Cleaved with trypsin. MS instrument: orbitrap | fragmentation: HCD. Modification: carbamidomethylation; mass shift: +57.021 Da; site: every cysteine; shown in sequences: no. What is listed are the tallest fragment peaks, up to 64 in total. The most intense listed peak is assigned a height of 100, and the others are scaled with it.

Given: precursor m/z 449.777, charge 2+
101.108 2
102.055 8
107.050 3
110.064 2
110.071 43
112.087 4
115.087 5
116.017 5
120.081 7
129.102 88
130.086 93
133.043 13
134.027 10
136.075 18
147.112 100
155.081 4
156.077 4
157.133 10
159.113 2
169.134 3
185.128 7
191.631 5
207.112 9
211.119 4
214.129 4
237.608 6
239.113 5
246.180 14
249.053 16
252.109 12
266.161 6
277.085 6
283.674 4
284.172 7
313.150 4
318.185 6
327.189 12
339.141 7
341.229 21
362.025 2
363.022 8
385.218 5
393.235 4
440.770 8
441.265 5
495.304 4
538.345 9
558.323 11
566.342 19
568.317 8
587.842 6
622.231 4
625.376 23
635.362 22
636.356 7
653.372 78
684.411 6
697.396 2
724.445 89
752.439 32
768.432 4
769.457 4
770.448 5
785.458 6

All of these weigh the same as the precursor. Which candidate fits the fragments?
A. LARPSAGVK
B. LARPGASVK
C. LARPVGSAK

Answer: B
The matched b and y ions number 10 for A, 13 for B and 7 for C.

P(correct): 99%
Peak annotations: immonium K = 101.108 | immonium R-NH3 = 112.087 | y1-H2O = 129.102 | y1-NH3 = 130.086 | y1 = 147.112 | int. PG = 155.081 | a2 = 157.133 | b2 = 185.128 | y2 = 246.180 | b6^2 = 283.674 | int. PGAS = 313.150 | b7-H2O^2 = 318.185 | b7^2 = 327.189 | b3 = 341.229 | y8^2 = 393.235 | precursor-H2O^2 = 440.770 | precursor-NH3^2 = 441.265 | b5 = 495.304 | a6 = 538.345 | y6 = 558.323 | b6 = 566.342 | a7 = 625.376 | b7-H2O = 635.362 | b7 = 653.372 | y7-NH3 = 697.396 | a8 = 724.445 | b8 = 752.439 | y8-NH3 = 768.432 | y8 = 785.458